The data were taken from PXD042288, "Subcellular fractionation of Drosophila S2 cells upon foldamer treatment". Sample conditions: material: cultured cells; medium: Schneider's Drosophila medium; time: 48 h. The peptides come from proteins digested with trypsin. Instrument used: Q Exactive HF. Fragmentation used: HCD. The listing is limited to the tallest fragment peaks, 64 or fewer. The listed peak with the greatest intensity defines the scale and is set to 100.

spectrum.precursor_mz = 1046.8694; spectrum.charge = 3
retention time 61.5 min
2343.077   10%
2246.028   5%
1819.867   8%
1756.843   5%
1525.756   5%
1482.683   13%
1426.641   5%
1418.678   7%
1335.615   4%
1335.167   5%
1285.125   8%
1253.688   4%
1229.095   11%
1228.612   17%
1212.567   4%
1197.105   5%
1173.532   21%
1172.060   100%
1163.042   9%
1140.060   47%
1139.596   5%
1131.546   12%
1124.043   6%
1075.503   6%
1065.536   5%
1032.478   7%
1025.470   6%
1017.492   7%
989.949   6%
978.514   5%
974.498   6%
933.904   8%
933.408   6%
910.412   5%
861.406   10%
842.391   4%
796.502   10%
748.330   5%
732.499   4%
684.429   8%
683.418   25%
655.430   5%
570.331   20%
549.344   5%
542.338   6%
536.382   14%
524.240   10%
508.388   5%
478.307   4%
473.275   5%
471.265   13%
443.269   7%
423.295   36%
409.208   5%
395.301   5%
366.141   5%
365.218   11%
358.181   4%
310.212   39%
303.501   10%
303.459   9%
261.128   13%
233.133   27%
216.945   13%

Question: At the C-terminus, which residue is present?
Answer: It is lysine (K).

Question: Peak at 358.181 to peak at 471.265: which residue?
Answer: It works out to 113.084, which fits leucine or isoleucine (L/I) (residue mass 113.084).

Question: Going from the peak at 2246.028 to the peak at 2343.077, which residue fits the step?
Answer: The gap is 97.049, which matches proline (P), residue mass 97.053.

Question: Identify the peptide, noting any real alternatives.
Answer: M(ox)LPIVLLPPDVDSHIGNVM(ox)GNSEEAIAFK
Confidence: 99%

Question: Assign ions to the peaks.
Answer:
  233.13 a2
  261.13 b2
  310.21 int(PIV)
  358.18 b3
  365.22 y3
  409.21 int(PPDV)
  423.30 int(LPIV)
  443.27 a4
  471.27 b4
  478.31 y4
  524.24 int(PPDVD)
  536.38 int(PIVLL)
  542.34 a5
  549.34 y5
  570.33 b5
  683.42 b6
  732.50 b7-CH4SO
  796.50 b7
  1017.49 y19(2+)
  1065.54 y10
  1140.06 y22-CH4SO(2+)
  1163.04 y22-H2O(2+)
  1172.06 y22(2+)
  1212.57 y11
  1228.61 y23(2+)
  1285.13 y24(2+)
  1482.68 y14
  1819.87 y17
  2246.03 y21
  2343.08 y22

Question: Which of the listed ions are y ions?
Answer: y3, y4, y5, y10, y11, y14, y17, y19, y21, y22, y23 and y24.

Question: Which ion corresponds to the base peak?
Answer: m/z 1172.060 is labelled y22(2+), which refers to the last 22 residues (PPDVDSHIGNVMGNSEEAIAFK), charge 2+.

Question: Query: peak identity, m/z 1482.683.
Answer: At m/z 1482.683: y14, corresponding to the last 14 residues (GNVMGNSEEAIAFK), charge 1+.